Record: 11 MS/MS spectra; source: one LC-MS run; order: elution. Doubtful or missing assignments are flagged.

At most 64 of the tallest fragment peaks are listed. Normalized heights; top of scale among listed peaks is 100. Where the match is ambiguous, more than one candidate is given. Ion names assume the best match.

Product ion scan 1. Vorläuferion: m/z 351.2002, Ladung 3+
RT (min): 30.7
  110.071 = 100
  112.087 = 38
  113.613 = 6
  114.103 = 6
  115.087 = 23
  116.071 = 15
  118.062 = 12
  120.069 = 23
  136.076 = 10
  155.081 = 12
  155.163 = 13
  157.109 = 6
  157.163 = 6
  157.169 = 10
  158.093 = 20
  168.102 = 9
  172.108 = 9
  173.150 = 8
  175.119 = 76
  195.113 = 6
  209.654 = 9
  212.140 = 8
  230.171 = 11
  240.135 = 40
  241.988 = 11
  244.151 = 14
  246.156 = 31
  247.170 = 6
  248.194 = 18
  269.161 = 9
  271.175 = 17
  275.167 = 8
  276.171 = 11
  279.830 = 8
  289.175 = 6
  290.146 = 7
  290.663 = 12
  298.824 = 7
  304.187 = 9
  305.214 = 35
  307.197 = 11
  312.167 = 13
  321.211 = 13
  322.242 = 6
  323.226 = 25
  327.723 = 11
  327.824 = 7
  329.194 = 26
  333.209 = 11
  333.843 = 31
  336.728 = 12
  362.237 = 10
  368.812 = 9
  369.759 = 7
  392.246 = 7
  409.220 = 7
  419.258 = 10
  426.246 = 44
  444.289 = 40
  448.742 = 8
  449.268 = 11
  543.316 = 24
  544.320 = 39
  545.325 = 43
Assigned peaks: no assignments
Best candidate: unassigned

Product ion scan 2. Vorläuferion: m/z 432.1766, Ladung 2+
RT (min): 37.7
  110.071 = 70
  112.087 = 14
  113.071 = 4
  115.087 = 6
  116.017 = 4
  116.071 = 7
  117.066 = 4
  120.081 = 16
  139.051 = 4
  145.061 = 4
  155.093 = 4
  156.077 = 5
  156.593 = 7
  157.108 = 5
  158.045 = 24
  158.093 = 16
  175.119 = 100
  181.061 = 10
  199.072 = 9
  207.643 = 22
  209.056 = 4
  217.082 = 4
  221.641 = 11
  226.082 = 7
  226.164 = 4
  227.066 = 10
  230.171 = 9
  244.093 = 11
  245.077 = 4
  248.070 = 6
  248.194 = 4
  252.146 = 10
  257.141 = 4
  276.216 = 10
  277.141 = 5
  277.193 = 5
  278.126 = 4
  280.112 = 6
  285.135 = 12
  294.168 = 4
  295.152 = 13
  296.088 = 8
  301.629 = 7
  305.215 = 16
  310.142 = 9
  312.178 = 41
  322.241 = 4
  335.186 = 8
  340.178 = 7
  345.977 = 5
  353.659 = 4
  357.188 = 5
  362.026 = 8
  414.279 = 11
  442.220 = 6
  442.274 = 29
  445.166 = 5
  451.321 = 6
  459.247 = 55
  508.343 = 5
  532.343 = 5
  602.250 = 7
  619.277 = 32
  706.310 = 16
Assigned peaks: no assignments
Best candidate: not identified

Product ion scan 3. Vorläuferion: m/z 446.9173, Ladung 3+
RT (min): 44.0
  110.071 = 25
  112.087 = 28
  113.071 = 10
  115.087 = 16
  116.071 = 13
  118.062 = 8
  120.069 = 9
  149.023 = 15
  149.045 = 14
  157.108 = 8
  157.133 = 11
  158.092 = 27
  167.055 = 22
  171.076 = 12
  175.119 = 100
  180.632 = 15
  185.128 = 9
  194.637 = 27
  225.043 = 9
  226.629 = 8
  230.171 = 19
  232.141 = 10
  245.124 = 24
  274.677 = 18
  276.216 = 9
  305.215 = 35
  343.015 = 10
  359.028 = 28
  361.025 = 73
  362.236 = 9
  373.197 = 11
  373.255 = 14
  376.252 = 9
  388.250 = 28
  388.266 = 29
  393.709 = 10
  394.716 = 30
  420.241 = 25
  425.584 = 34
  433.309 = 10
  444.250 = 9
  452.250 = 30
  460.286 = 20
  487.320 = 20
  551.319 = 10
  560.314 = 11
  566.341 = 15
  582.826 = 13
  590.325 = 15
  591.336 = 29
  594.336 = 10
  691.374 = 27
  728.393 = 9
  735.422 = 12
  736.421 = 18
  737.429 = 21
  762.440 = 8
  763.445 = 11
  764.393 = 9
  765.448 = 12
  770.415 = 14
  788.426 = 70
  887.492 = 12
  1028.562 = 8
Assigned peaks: no assignments
Best candidate: no confident match

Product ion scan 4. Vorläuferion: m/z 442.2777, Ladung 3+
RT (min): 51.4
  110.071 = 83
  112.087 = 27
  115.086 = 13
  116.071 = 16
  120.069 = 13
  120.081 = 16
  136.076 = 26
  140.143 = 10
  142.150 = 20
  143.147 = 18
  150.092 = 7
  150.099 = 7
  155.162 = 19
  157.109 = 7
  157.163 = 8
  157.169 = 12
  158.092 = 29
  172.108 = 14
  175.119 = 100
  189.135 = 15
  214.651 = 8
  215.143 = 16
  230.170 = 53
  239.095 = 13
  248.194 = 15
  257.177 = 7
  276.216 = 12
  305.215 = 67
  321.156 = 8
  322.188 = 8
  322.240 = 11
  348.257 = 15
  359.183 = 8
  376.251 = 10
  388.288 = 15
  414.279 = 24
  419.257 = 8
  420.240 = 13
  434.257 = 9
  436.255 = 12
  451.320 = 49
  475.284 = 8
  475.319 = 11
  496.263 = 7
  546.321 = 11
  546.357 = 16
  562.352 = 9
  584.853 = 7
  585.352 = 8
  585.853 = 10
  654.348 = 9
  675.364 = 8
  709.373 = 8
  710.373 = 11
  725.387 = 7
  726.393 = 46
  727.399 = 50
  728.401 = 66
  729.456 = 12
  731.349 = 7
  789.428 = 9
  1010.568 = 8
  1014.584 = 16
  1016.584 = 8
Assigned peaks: no assignments
Best candidate: no peptide assigned

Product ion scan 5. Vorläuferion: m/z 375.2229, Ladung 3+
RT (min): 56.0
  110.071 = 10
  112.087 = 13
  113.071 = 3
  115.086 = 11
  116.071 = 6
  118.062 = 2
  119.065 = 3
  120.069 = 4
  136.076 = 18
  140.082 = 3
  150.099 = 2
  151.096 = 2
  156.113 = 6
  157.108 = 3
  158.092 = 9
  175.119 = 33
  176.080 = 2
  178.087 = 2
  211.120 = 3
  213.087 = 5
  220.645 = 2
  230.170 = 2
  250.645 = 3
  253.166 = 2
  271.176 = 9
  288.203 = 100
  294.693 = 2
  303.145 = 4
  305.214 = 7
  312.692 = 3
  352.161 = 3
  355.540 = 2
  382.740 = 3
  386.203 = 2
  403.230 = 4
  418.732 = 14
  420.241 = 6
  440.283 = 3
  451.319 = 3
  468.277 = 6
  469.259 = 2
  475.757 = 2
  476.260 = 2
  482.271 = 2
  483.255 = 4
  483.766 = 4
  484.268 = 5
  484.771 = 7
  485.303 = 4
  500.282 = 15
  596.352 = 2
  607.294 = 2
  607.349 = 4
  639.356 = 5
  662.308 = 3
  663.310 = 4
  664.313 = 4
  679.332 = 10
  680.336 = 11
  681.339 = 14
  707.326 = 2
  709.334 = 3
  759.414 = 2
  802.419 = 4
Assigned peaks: no assignments
Best candidate: not identified

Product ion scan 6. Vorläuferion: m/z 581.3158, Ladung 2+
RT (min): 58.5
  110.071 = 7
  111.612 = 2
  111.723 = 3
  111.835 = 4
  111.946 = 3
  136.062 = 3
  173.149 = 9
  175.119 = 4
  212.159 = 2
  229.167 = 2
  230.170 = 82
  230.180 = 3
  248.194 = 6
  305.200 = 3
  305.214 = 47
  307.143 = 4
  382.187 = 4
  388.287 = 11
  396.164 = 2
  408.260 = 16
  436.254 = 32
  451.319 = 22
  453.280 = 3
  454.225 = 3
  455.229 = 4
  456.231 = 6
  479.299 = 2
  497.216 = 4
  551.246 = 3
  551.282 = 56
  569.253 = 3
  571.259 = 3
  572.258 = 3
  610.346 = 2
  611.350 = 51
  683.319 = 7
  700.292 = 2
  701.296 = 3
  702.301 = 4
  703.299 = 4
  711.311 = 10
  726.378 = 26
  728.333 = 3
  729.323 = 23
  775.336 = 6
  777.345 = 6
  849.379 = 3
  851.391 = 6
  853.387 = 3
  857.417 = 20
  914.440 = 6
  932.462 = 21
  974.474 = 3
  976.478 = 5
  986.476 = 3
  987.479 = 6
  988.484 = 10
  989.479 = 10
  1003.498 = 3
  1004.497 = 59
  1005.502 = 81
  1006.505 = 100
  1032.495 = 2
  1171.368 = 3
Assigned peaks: no assignments
Best candidate: no peptide assigned

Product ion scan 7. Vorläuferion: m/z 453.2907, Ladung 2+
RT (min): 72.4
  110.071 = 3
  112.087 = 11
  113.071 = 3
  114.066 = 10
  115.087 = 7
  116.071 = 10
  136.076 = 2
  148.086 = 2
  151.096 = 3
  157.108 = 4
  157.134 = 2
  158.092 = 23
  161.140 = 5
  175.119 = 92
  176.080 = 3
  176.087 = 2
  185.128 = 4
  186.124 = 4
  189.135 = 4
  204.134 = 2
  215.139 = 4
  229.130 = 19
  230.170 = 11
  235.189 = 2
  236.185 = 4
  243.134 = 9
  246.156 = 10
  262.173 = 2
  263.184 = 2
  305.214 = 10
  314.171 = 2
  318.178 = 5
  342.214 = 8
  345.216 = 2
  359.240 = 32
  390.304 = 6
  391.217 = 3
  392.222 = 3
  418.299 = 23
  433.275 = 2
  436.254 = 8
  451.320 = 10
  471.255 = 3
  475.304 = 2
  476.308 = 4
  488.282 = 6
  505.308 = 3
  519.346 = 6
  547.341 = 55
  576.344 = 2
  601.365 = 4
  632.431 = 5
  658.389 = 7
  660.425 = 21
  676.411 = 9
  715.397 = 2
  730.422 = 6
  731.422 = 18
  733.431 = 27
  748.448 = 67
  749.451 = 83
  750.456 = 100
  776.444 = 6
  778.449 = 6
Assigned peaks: no assignments
Best candidate: unassigned

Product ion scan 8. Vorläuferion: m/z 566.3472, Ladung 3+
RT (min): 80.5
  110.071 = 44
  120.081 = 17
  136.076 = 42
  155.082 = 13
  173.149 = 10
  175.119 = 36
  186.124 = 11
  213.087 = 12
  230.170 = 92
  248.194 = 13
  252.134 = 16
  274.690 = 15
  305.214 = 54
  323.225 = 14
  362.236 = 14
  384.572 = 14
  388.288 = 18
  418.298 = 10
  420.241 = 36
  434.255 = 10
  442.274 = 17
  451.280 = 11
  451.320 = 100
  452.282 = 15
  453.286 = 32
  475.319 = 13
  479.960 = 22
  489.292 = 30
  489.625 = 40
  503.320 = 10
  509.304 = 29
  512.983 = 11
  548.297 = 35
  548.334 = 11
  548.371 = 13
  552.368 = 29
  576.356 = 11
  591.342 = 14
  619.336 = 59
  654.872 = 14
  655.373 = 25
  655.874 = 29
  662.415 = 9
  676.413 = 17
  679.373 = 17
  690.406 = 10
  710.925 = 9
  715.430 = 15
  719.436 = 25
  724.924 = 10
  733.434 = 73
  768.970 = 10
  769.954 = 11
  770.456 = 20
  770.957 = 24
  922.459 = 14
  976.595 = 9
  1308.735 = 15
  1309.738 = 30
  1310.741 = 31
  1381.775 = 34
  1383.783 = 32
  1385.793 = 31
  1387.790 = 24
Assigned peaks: no assignments
Best candidate: no peptide assigned

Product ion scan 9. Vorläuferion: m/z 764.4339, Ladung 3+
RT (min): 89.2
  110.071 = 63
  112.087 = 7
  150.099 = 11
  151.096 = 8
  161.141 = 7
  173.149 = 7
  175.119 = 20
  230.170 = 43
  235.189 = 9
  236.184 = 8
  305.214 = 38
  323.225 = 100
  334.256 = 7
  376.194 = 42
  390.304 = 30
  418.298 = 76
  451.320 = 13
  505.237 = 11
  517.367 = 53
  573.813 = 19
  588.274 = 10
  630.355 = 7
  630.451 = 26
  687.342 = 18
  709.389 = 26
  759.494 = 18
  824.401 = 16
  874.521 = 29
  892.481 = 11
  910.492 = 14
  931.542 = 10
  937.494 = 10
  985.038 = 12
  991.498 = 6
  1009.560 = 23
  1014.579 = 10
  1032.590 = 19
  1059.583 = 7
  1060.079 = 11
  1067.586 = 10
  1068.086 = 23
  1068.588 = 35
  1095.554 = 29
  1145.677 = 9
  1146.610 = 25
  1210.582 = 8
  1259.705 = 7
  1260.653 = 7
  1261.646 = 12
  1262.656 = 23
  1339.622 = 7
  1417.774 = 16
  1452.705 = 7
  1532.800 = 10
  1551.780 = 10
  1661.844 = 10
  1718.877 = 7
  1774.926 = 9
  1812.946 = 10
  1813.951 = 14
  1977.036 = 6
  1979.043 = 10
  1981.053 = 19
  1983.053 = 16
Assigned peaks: no assignments
Best candidate: unassigned

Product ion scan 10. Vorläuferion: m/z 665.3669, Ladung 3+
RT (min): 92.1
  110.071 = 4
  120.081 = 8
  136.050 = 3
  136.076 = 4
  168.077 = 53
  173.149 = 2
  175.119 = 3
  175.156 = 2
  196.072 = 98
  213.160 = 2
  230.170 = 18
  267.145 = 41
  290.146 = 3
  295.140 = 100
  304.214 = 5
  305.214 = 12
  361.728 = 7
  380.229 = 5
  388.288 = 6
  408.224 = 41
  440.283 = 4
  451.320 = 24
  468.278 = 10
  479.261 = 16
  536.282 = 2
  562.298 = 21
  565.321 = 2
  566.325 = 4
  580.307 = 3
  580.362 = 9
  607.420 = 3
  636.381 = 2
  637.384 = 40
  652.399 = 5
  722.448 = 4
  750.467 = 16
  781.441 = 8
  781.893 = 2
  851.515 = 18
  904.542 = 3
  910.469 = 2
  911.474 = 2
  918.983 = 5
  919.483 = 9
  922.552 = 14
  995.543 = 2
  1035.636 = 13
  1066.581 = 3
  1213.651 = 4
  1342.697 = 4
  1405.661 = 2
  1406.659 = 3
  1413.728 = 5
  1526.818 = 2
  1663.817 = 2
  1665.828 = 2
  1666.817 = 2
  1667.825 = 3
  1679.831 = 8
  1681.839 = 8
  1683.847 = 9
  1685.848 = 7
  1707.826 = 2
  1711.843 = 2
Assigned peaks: no assignments
Best candidate: unidentified

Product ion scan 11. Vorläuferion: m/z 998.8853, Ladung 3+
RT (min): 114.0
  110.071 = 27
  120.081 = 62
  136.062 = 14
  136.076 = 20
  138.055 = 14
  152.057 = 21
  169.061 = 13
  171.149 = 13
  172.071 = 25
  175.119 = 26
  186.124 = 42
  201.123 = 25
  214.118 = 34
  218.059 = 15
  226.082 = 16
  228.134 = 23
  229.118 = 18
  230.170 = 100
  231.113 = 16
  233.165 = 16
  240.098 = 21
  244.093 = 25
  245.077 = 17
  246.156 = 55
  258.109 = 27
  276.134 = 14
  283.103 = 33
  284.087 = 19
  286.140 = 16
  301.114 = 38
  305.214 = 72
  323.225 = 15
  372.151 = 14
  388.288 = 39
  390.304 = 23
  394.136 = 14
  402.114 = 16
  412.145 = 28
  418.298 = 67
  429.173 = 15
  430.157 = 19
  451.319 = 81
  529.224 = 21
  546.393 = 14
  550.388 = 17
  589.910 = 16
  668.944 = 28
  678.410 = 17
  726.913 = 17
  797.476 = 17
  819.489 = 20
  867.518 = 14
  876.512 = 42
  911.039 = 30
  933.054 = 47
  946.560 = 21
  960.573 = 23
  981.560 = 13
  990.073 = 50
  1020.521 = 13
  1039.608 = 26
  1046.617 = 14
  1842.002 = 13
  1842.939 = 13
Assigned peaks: no assignments
Best candidate: no peptide assigned

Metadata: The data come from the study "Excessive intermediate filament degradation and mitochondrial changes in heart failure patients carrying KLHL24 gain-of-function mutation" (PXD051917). The material is from Homo sapiens. The peptides come from proteins digested with trypsin. The mass spectrometer used was Orbitrap Exploris 480, with HCD as the fragmentation method.